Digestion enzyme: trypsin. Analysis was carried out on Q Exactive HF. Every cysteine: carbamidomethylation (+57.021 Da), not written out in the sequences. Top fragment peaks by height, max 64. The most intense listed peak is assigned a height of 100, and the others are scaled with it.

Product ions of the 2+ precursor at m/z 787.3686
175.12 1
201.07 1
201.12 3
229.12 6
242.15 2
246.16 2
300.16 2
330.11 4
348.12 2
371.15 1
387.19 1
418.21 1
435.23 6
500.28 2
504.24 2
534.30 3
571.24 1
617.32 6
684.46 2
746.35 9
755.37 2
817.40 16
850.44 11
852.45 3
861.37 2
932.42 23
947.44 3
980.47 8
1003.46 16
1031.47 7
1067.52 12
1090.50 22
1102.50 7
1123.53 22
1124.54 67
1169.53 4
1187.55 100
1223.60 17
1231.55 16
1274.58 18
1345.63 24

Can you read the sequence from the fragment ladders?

The precursor has m/z 787.3686 and charge 2+, which gives a neutral mass of 1572.723 Da.

y series, reading in from the C-terminus, initial value water plus a proton (19.018):
y1 175.12: +156.10 = R
y2 246.16: +71.04 = A
y4 504.24: +258.08 = possibly E + E
y5 617.32: +113.08 = L/I
y7 817.40: +200.08 = a gap, perhaps A + E
y8 932.42: +115.02 = D
y9 1003.46: +71.04 = A
y10 1090.50: +87.04 = S
y11 1187.55: +97.05 = P
y12 1274.58: +87.03 = S
y13 1345.63: +71.05 = A
Last y -> MH+ (whole peptide): 228.10 = a gap, perhaps D + L/I, or E + V, or M + P, or N + N

The b ions, taken from the N-terminus, build up from a proton (1.007):
b2 229.12: +228.11 = a gap, perhaps D + L/I, or E + V, or M + P
b3 300.16: +71.04 = A
b4 387.19: +87.03 = S

Reading, N- to C-terminus: <gap 228.11>ASPSAD<gap 200.08>L<gap 258.08>AR (unresolved stretches are given as masses). L is written for L/I.

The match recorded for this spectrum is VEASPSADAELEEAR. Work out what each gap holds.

- VE: calculated 228.111, observed 228.11
- AE: calculated 200.080, observed 200.08
- EE: calculated 258.085, observed 258.08
Total: 1572.727 Da calculated, 1572.723 Da from the precursor.

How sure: almost certain, 99%
Peak annotations:
y1: 175.12
a2: 201.12
b2: 229.12
y2: 246.16
b3: 300.16
PSAD internal: 371.15
b4: 387.19
y4: 504.24
PSADAE internal: 571.24
y5: 617.32
y7: 817.40
y8: 932.42
y9: 1003.46
y10: 1090.50
y11-H2O: 1169.53
y11: 1187.55
y12: 1274.58
y13: 1345.63